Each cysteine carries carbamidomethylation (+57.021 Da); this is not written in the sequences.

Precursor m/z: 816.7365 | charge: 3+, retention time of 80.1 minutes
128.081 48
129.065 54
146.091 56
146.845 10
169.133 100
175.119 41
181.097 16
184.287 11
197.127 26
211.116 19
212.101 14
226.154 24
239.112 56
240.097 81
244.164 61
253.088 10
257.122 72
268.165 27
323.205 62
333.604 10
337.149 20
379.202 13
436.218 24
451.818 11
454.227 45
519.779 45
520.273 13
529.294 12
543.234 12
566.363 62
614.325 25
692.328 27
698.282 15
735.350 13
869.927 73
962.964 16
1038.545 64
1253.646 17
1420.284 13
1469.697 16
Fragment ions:
244.164,y2
566.363,y5
1038.545,y10
519.779,y10++
1253.646,y12
1469.697,y14
735.350,y14++
869.927,y17++
962.964,y19++
257.122,b2
226.154,y2-H2O
239.112,b2-H2O
240.097,b2-NH3
337.149,b3-NH3
436.218,b4-NH3
692.328,b7-H2O
129.065,internal AG
169.133,internal PV-CO
197.127,internal PV
212.101,internal NP
268.165,internal PVA
323.205,internal PPK
454.227,internal PVAGE
Putative peptide: QQPVAGEPTASETNPSSNSPPKPK
Match confidence: high
Mass error: -2.1 ppm; Intensity explained: 75%; Bond coverage: 8 of 23; Protein match: VHS domain-containing protein (TRIADDRAFT_63602, B3RMS9)

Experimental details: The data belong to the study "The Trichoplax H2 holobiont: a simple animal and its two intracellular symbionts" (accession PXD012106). The sample is from Trichoplax sp. H2. Proteolytic enzyme: trypsin. Instrument used: Q Exactive. Fragmentation used: HCD.